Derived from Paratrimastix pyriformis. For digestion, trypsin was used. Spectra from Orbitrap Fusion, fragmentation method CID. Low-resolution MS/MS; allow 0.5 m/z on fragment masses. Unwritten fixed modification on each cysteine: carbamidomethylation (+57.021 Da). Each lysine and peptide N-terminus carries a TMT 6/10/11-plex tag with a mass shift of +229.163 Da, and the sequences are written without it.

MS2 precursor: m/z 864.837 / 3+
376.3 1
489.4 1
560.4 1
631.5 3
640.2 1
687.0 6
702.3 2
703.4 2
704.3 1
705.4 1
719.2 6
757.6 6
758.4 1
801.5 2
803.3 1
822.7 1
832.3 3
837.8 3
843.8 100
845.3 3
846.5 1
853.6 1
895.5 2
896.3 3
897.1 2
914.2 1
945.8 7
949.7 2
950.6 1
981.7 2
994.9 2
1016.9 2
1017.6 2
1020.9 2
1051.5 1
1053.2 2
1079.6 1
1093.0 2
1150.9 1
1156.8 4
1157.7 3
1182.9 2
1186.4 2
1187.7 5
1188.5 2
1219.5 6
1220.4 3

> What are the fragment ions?
b8^2+	719.2
y10^2+	757.6
y9	1156.8
y9 isotope	1157.7
b10^2+	832.3
y4	631.5
y12^2+	895.5
y6	801.5

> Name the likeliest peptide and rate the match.
DM[Oxidation]LVVFEKPEEVAAALK, probability 99%

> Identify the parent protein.
Ribosome production factor 1 (PAPYR_6219, A0ABQ8UI52), residues 567 to 583.

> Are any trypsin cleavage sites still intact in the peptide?
Zero missed sites.

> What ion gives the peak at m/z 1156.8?
The signal at m/z 1156.8 is annotated y9: the last 9 residues (PEEVAAALK), charge 1+.